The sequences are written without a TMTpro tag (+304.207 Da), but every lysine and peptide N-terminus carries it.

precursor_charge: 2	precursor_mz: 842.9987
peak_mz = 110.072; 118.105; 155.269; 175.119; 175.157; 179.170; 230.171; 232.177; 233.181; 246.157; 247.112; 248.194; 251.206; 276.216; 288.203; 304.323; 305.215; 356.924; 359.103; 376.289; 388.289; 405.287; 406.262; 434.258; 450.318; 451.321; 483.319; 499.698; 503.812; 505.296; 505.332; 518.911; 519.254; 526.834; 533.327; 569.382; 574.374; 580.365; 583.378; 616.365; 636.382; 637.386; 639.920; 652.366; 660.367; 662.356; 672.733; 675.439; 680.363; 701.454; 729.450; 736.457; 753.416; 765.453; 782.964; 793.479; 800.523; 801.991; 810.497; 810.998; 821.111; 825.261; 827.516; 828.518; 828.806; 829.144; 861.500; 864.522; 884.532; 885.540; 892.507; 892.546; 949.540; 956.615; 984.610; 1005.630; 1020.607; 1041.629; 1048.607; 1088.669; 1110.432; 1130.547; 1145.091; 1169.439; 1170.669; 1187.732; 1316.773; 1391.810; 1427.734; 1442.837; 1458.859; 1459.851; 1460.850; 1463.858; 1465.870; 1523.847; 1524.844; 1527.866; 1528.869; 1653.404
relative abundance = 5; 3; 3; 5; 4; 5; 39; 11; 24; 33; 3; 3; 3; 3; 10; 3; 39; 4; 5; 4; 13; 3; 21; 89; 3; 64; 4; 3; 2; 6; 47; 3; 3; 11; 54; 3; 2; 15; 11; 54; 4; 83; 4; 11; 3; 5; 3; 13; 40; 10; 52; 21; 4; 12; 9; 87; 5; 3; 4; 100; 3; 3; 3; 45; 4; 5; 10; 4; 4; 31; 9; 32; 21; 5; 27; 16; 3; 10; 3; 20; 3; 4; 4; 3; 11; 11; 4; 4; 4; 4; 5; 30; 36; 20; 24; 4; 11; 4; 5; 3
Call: EVM[Oxidation]IVGVGEK [high, 99%]
Molecular formula: C62[13C]14H131N13[15N]4O22S
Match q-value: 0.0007
Protein match: ATP synthase F(1) complex subunit gamma, mitochondrial (Atp5f1c, Q91VR2)
Residues: 127-136
Taxon: Mus musculus
Stretches of unproven order: none
Identified fragments:
y1: 451.321
y2: 580.365
y3: 637.386
y4: 736.457
y5: 793.479
y6: 892.546
y7: 1005.630
b1: 434.258
b2: 533.327
b3: 680.363
b6: 949.540
b7: 1048.607
y8-CH4SO: 1088.669
y9-CH4SO: 1187.732
b3-CH4SO: 616.365
b3-H2O: 662.356
b4-CH4SO: 729.450
b5-CH4SO: 828.518
b6-CH4SO: 885.540
b7-CH4SO: 984.610
b8-CH4SO: 1041.629
b9-CH4SO: 1170.669
a1: 406.262
a2: 505.332
a3: 652.366
a7: 1020.607
precursor-CH4SO^2: 810.998
internal VM[Oxidation]: 247.112
whole tag: 305.215

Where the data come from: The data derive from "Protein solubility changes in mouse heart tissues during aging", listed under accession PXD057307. The sample was taken from Mus musculus. Digested with trypsin. Instrument: Q Exactive HF, HCD.